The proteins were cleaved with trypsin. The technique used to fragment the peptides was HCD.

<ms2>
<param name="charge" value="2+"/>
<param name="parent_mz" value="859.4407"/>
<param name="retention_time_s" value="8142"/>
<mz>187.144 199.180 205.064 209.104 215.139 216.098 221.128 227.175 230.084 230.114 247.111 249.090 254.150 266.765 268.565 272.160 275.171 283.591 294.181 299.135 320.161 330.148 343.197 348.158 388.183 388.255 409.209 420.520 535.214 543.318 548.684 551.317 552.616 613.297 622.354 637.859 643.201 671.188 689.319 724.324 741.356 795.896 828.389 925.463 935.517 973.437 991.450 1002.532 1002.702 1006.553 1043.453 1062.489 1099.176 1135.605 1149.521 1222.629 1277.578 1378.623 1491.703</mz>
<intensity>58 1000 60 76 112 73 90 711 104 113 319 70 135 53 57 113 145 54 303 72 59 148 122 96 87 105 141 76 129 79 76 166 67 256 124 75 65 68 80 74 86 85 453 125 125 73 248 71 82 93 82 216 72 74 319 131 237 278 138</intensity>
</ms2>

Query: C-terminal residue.
Lysine, symbol K.

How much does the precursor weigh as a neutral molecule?
Neutral mass = 2 × (m/z − 1.00728) = 1716.867 Da.

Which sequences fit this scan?
LIITGASAYSQGFDFK [99%]

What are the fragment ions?
- 187.144: IT-CO internal
- 199.180: a2
- 215.139: IT internal
- 216.098: SQ internal
- 227.175: b2
- 230.114: TGA internal
- 254.150: ITG-H2O internal
- 272.160: ITG internal
- 294.181: y2
- 343.197: ITGA internal
- 409.209: y3
- 613.297: y5
- 724.324: y6-NH3
- 741.356: y6
- 828.389: y7
- 973.437: y8-H2O
- 991.450: y8
- 1062.489: y9
- 1149.521: y10
- 1277.578: y12
- 1378.623: y13
- 1491.703: y14
Probable co-eluting peptide: VM[Oxidation]TFSEAAELAYLGAK (2+, m/z 858.93): b2 247.111, y3 275.171, b3 348.158, y4 388.255, y5 551.317, y6 622.354, y9 935.517, y10 1006.553, y11 1135.605, y12 1222.629